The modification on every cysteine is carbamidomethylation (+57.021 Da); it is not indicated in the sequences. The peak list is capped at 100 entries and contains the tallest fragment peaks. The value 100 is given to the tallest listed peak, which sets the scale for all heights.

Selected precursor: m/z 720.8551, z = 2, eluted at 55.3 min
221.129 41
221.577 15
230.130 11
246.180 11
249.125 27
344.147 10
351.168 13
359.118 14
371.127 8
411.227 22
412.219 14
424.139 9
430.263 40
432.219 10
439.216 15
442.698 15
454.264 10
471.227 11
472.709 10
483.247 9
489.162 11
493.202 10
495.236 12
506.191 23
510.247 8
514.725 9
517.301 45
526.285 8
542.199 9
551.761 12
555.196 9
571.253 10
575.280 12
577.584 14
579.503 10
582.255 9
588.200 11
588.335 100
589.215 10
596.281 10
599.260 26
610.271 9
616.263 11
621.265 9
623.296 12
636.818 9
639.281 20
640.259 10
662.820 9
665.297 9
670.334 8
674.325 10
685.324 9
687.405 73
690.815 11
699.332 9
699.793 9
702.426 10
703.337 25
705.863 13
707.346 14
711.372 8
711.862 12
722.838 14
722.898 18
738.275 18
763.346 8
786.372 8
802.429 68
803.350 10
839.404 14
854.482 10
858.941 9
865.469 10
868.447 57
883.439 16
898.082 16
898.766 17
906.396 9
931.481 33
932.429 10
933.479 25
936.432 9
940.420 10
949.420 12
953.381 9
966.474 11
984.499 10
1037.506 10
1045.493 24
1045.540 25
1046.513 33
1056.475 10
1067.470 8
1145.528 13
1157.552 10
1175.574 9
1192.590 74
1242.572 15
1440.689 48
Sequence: TFFNEDVASPSVK (99%)
Monoisotopic mass: 1439.6933 Da
Precursor error: +1.7 ppm
Bond coverage: 9 of 12
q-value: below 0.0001
Source protein: beta-N-acetylhexosaminidase (Fjoh_4808, A5FAG5)
Residues: 580-592
Protein's organism: Flavobacterium johnsoniae
Order not fixed by the main ion series: F3-N4, P10-S11, V12-K13
Interpreted peaks:
| m/z | ion |
|---|---|
| 221.129 | a2 |
| 246.180 | y2 |
| 249.125 | b2 |
| 344.147 | internal-EDV |
| 430.263 | y4 |
| 493.202 | b4-NH3 |
| 506.191 | internal-FNED |
| 517.301 | y5 |
| 588.335 | y6 |
| 621.265 | b5-H2O |
| 639.281 | b5 |
| 670.334 | y12++ |
| 687.405 | y7 |
| 711.862 | p-H2O++ |
| 802.429 | y8 |
| 906.396 | b8-H2O |
| 931.481 | y9 |
| 1175.574 | y11-NH3 |
| 1192.590 | y11 |

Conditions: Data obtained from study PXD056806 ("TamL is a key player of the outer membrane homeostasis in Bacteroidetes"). The material is from Flavobacterium johnsoniae. Sample details: medium: CYE medium. Peptides were produced with trypsin as the protease. Acquisition was done on timsTOF Pro.